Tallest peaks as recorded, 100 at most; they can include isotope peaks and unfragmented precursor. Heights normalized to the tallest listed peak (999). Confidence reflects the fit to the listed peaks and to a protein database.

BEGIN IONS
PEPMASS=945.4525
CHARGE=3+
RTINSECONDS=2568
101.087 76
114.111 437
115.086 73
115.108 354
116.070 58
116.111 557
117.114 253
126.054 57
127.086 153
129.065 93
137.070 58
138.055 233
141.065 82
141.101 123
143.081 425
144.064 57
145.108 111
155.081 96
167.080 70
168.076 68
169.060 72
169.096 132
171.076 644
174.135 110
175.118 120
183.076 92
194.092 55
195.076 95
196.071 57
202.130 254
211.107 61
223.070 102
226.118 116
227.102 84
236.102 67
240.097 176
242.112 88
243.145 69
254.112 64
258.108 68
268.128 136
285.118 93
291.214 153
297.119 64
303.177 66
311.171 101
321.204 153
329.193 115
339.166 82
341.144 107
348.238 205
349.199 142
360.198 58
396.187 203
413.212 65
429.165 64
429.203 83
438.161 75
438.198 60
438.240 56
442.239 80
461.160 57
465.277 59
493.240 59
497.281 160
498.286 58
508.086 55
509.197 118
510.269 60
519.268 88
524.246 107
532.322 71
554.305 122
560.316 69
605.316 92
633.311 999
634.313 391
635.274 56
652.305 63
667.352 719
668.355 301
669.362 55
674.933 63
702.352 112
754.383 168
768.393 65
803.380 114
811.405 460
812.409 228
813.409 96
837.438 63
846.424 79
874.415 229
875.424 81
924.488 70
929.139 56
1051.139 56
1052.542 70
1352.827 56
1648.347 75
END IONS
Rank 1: [iTRAQ4plex]-GFP[Oxidation]GNP[Oxidation]GAP[Oxidation]GSP[Oxidation]GPAGQQGAIGSP[Oxidation]GPAGPR - 65%; [iTRAQ4plex]-GFP[Oxidation]GNP[Oxidation]GAPGSP[Oxidation]GP[Oxidation]AGQQGAIGSP[Oxidation]GPAGPR - 5%
Measured neutral mass: 2833.336 Da
Annotated peaks (first sequence):
| m/z | ion |
|---|---|
| 114.111 | tag reporter |
| 115.108 | tag reporter |
| 116.111 | tag reporter |
| 117.114 | tag reporter |
| 145.108 | cleaved tag |
| 174.135 | a1 |
| 175.118 | y1 |
| 202.130 | b1 |
| 226.118 | internal GPA |
| 240.097 | internal P[Oxidation]GS-H2O |
| 242.112 | internal P[Oxidation]GA |
| 258.108 | internal P[Oxidation]GS |
| 268.128 | internal P[Oxidation]GP |
| 285.118 | internal P[Oxidation]GN |
| 321.204 | a2 |
| 329.193 | y3 |
| 339.166 | internal P[Oxidation]GPA |
| 349.199 | b2 |
| 396.187 | internal P[Oxidation]GPAG |
| 493.240 | internal P[Oxidation]GPAGP |
| 497.281 | y5 |
| 498.286 | y5 iso1 |
| 519.268 | b4 |
| 524.246 | internal P[Oxidation]GPAGQ |
| 554.305 | y6 |
| 605.316 | a5 |
| 633.311 | b5 |
| 634.313 | b5 iso1 |
| 667.352 | y7 |
| 668.355 | y7 iso1 |
| 669.362 | y7 iso2 |
| 754.383 | y8 |
| 803.380 | b7 |
| 811.405 | y9 |
| 812.409 | y9 iso1 |
| 813.409 | y9 iso2 |
| 846.424 | a8 |
| 874.415 | b8 |
| 875.424 | b8 iso1 |
| 924.488 | y10 |
| 1052.542 | y12 |

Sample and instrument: The sample material stems from Homo sapiens. Sample conditions: material: brain vessel tissue; groups in itraq mix: control and three intracranial aneurysm subgroups (pooled). Digest: trypsin. Spectra from LTQ Orbitrap, fragmentation method HCD.